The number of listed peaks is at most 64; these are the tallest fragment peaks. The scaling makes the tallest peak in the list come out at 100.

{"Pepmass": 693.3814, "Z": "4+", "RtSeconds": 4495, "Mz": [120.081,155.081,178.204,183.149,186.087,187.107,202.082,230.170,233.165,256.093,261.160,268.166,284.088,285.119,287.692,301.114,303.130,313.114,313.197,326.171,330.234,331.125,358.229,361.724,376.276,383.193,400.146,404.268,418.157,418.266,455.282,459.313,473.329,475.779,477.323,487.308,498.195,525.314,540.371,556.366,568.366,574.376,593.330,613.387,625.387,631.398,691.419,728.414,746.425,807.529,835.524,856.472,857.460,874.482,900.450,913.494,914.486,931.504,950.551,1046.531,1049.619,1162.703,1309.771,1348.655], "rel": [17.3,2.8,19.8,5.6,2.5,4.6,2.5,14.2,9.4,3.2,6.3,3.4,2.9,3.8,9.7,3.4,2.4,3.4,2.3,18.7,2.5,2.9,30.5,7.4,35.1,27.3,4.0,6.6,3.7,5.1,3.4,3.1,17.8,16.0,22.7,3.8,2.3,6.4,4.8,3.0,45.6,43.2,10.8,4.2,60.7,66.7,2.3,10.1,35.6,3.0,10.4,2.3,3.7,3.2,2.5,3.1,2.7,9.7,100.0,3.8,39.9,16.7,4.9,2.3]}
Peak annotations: 376.28 [y1+ +K[+229.1629]]; 477.32 [y2+ +T]; 574.38 [y3+ +P]; 287.69 [y3++]; 631.40 [y4+ +G]; 746.43 [y5+ +D]; 874.48 [y6+ +Q]; 931.50 [y7+ +G]; 1046.53 [y8+ +D]; 1348.66 [y12+]; 358.23 [b1+ +[+229.1629]-Q]; 455.28 [b2+ +P]; 568.37 [b3+ +L]; 625.39 [b4+ +G]; 835.52 [b6+ +PI]; 950.55 [b7+ +D]; 1049.62 [b8+ +V]; 1162.70 [b9+ +L]; 1309.77 [b10+ +F]; 459.31 [y2-H2O+]; 556.37 [y3-H2O+]; 613.39 [y4-H2O+]; 728.41 [y5-H2O+]; 856.47 [y6-H2O+]; 857.46 [y6-NH3+]; 913.49 [y7-H2O+]; 914.49 [y7-NH3+]; 330.23 [a1+]; 540.37 [a3+]; 807.53 [a6+]; 155.08 [int. GP]; 186.09 [int. GQ]; 202.08 [int. SGG]; 233.17 [int. LF-CO]; 261.16 [int. LF]; 268.17 [int. PLG]; 301.11 [int. DGQ]; 303.13 [int. SGGT]; 326.17 [int. PID]; 331.13 [int. GGTD]; 383.19 [int. GPID]; 593.33 [int. PLGPID]; 120.08 [F immonium]; 230.17 [cleaved tag]
Top hit: [+229.1629]-QPLGPIDVLFLSGGTDGQDGPTK[+229.1629] (almost certain)
Mods: a TMT 6/10/11-plex tag on the N-terminus and a TMT 6/10/11-plex tag on K23 | Molecular formula: C118[13C]8H202N28[15N]2O39 | Calculated monoisotopic mass: 2769.4955 Da | Error: +0.4 ppm | Bonds covered: 18 of 22 | Protein match: Glycerate kinase (Glyctk, Q8QZY2) | Organism: Mus musculus

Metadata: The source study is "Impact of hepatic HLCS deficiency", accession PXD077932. The sample derives from Mus musculus. Conditions of this sample: run type: fraction series; material: liver; genotype: Hlcs floxed; time: 24 h fasted; tmt mix: eGFP-injected control and iCre-injected Hlcs liver knockout; fraction: 9. Cleaved with trypsin. Spectra from Orbitrap Fusion Lumos, fragmentation method HCD.